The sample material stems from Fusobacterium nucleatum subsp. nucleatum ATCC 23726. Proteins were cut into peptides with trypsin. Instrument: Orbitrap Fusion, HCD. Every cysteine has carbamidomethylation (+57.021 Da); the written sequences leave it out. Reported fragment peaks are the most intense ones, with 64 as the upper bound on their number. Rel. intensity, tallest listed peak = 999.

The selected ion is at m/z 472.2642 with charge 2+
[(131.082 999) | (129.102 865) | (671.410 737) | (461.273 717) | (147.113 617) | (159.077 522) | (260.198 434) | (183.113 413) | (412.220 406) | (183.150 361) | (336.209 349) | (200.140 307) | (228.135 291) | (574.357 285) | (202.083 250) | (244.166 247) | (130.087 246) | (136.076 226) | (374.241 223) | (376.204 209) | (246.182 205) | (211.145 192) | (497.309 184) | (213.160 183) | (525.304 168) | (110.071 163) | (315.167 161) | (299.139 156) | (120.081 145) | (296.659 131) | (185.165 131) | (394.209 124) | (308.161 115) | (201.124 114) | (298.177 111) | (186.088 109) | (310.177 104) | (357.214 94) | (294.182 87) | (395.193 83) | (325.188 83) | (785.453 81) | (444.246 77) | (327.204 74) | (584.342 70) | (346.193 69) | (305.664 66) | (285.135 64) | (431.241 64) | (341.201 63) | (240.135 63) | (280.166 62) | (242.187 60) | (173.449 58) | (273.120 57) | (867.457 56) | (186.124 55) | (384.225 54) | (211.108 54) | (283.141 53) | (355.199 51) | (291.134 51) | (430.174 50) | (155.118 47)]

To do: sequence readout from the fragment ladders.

Neutral mass 942.514 Da (precursor m/z 472.2642, 2+).

The y series is read from the C-terminus and starts from water plus a proton (19.018):
y1 147.113: +128.095 = K
y2 260.198: +113.085 = L/I
y3 374.241: +114.043 = N
y4 461.273: +87.032 = S
y5 574.357: +113.084 = L/I
y6 671.410: +97.053 = P
y7 785.453: +114.043 = N
Between the last y ion and the whole peptide (MH+): 158.07 = a gap, perhaps A + S, or G + T

Start at 1.007 (a proton) and follow the b series from the N-terminus:
b2 159.077: +158.070 = a gap, perhaps A + S, or G + T
b3 273.120: +114.043 = N

The steps fix <gap 158.070>NPLSNLK, where a mass stands for residues that they leave open. L stands for leucine or isoleucine, which have the same mass.

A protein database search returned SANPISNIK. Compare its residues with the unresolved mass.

The gap of 158.070 is SA, calculated 158.069.
Calculated mass 942.513 Da; observed 942.514 Da.

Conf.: 99%
Interpreted peaks:
129.102: y1-H2O
130.087: y1-NH3
131.082: a2
147.113: y1
159.077: b2
183.113: int. IS-H2O
183.150: int. PI-CO
186.088: int. AN
200.140: int. NI-CO
201.124: int. IS
202.083: int. SN
211.145: int. PI
228.135: int. NI
242.187: y2-H2O
260.198: y2
273.120: b3
280.166: int. PIS-H2O
283.141: int. ANP
298.177: int. PIS
315.167: int. ISN
325.188: int. NPI
327.204: y6-H2O++
336.209: y6++
357.214: y3-NH3
374.241: y3
384.225: y7-H2O++
412.220: int. NPIS
444.246: y4-NH3
461.273: y4
525.304: int. PISNI
574.357: y5
671.410: y6
785.453: y7